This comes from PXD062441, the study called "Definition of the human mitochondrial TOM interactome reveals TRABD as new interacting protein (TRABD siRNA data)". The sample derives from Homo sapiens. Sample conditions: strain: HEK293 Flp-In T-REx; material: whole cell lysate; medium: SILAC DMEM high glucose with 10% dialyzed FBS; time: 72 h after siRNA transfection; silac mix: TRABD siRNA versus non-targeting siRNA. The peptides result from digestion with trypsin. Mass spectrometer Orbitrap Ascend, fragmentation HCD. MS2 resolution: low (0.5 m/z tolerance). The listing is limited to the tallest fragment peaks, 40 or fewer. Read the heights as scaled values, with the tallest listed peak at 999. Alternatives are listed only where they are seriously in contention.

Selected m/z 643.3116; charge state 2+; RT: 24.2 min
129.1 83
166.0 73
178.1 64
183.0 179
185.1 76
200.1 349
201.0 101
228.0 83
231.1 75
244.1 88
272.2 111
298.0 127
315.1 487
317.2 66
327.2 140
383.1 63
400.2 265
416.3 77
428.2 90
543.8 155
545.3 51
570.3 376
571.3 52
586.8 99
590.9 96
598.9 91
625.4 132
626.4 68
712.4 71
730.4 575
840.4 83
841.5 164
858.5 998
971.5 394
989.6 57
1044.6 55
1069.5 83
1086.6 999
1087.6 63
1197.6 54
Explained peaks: 185.1 (y1 +R(+10.01)), 272.2 (y2 +S), 400.2 (y3 +Q), 570.3 (y5 +GL), 730.4 (y6 +C(+57.02)), 858.5 (y7 +Q), 971.5 (y8 +I), 1086.6 (y9 +D), 543.8 (y9^2+), 200.1 (b2 +AQ), 315.1 (b3 +D), 428.2 (b4 +I), 383.1 (y3-17), 712.4 (y6-18), 840.4 (y7-18), 1069.5 (y9-17), 1197.6 (y10-17), 598.9 (y10-18^2+), 183.0 (b2-17), 298.0 (b3-17), 571.3 (y5 iso1), 1087.6 (y9 iso1)
Peptide candidates:
  AQDIQC(+57.02)GLQSR(+10.01)	near certain
Mods: carbamidomethylation on C6 and a heavy SILAC label on R11
Calculated monoisotopic mass: 1284.6120 Da
Precursor error: -2.6 ppm
Matched intensity: 79%
Cleavages seen: 8 of 10
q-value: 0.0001
Protein: NudC domain-containing protein 2 (NUDCD2, Q8WVJ2)
Protein positions: 40-50
Order taken from the database: A1-Q2, G7-L8